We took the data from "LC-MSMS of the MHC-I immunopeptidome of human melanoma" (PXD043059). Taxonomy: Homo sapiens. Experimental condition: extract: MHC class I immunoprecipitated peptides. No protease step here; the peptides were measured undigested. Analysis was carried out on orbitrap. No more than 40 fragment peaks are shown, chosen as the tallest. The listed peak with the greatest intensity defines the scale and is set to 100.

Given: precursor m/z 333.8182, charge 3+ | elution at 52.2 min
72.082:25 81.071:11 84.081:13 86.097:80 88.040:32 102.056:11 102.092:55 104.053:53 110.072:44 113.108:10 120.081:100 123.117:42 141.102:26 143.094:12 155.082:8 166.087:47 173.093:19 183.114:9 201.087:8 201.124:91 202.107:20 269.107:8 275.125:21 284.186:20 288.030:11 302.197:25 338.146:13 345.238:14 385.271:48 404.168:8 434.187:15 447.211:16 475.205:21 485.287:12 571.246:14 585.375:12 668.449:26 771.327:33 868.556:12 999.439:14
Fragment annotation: {"imm(L/I)": 86.097, "a(1)": 88.040, "imm(E)": 102.056, "imm(M)": 104.053, "imm(H)": 110.072, "imm(F)": 120.081, "y(1)": 166.087, "internal AE-CO": 173.093, "internal AE": 201.087, "a(2)": 201.124, "internal HM": 269.107, "internal HH": 275.125, "internal AEH": 338.146, "internal EHH": 404.168, "y(3)": 434.187, "internal AEHH": 475.205, "y(4)": 571.246, "y(6)": 771.327, "prec": 999.439}
Candidates, best first:
* DLAEHHMF (very likely, 90%)
Modifications: none
Chemical formula: C44H62N12O13S
Calculated mass: 998.4280 Da
Precursor error: +4.8 ppm
Cleavages seen: 4 of 7
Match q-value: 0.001
Order taken from the database: D1-L2, A3-E4, H6-M7